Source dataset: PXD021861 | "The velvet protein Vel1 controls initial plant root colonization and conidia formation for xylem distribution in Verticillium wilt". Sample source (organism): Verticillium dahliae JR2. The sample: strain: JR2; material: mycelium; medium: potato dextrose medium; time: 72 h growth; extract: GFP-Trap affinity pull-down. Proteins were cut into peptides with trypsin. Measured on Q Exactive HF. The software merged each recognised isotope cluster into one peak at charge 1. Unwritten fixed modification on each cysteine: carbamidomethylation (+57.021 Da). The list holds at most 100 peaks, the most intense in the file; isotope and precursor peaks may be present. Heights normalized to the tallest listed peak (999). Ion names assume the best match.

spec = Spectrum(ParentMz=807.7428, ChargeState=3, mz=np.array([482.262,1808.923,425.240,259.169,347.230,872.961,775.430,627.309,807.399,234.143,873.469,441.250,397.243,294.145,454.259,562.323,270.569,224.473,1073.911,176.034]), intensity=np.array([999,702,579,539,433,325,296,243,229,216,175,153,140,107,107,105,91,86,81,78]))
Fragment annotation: 234.143 y2 +SK, 562.323 y6, 775.430 y9 +GGV, 1808.923 y18, 425.240 b4, 482.262 b5 +G, 294.145 b3-H2O, 397.243 a4, 441.250 internal-PPFV, 627.309 internal-PPFVAD
Possible sequences:
1) [-17.0265]-QTVLGMPPFVADFLM[+15.9949]GGVSAAVSK (85%)
PTMs: cyclisation to pyroglutamate on the N-terminus and oxidation on M15; Formula: C110H173N25O32S2; Calculated monoisotopic mass: 2420.2120 Da; Share of listed intensity explained: 62%; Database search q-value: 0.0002; Species: Verticillium dahliae